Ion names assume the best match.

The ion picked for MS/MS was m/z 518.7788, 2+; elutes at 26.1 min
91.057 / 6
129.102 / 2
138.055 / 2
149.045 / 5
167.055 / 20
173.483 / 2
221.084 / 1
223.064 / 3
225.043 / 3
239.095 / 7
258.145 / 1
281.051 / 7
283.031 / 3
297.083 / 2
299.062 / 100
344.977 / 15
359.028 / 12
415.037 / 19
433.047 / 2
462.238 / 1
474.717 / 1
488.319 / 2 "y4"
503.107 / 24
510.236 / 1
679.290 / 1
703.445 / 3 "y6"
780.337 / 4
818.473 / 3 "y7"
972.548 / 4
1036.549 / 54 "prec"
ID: AM[Oxidation]DSKIRSL - probable
Chemical formula: C42H77N13O15S
Monoisotopic mass: 1035.5383 Da
Precursor mass error: +4.6 ppm
Share of listed intensity explained: 20%
Bond coverage: 3 of 8
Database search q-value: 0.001
From protein: Citron Rho-interacting kinase (CIT, O14578)
Organism: Homo sapiens
Order taken from the database: A1-M2, S4-K5, I6-L9

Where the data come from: The sample derives from Homo sapiens. The sample: run type: fraction series; strain: SK-N-MC expressing HLA-A*02:01; material: cells; health: Ewing sarcoma; treatment: untreated; extract: HLA class I peptides (bb7.2 immunoprecipitation); fraction: 6. No protease step here; the peptides were measured undigested. For these measurements the instrument was Orbitrap Fusion.